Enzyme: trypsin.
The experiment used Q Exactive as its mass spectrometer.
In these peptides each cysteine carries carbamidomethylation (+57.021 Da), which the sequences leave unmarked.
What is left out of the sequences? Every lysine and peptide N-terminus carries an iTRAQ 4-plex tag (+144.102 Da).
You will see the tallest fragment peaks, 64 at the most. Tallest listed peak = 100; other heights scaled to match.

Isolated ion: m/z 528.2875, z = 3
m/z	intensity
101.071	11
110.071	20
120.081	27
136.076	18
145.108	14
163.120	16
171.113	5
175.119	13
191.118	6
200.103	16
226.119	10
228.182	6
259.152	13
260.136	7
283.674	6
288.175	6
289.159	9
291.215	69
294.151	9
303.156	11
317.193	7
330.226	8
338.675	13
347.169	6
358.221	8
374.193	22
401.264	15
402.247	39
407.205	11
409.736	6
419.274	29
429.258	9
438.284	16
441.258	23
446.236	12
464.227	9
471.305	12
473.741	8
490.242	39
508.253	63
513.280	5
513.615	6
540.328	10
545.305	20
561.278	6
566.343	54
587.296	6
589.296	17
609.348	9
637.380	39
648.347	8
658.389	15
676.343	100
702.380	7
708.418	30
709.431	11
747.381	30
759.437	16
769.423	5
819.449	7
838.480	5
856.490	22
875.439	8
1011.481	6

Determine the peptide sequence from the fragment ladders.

Precursor neutral mass is 1581.841 Da (m/z 528.2875, charge state 3+).

The y series is read from the C-terminus and starts from water plus a proton (19.018):
y1 291.215: +272.197 = K(+144.10)
y2 419.274: +128.059 = Q
y3 566.343: +147.069 = F
y4 637.380: +71.037 = A
y5 708.418: +71.038 = A
MH+ - last y ion: 874.43 = a gap (residues unknown)

b series, reading in from the N-terminus, initial value a proton (1.007):
b1 260.136: +259.129 = D with the terminal +144.10
b2 407.205: +147.069 = F
b3 508.253: +101.048 = T
b5 676.343: +168.090 = tentatively A + P, order unknown
b6 747.381: +71.038 = A
b7 875.439: +128.058 = Q

What the steps support is DFT[168.090]AQAAFQK; they leave the rest open.

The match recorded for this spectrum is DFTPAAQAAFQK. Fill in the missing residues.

168.090 = PA (calculated 168.090)
Total: 1581.839 Da calculated, 1581.841 Da from the precursor.

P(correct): 0.99
Peak identities:
* 676.34 = b5
* 291.22 = y1
* 508.25 = b3
* 566.34 = y3
* 402.25 = y2-NH3
* 490.24 = b3-H2O
* 637.38 = y4
* 708.42 = y5
* 747.38 = b6
* 419.27 = y2
* 120.08 = imm. F
* 200.10 = int AQ
* 401.26 = y2-H2O
* 145.11 = cleaved tag
* 101.07 = imm. Q
* 407.21 = b2
* 875.44 = b7
* 648.35 = a5
* 819.45 = y6-NH3
* 260.14 = b1
* 587.30 = b4-H2O
* 347.17 = int AFQ
* 283.67 = y3²⁺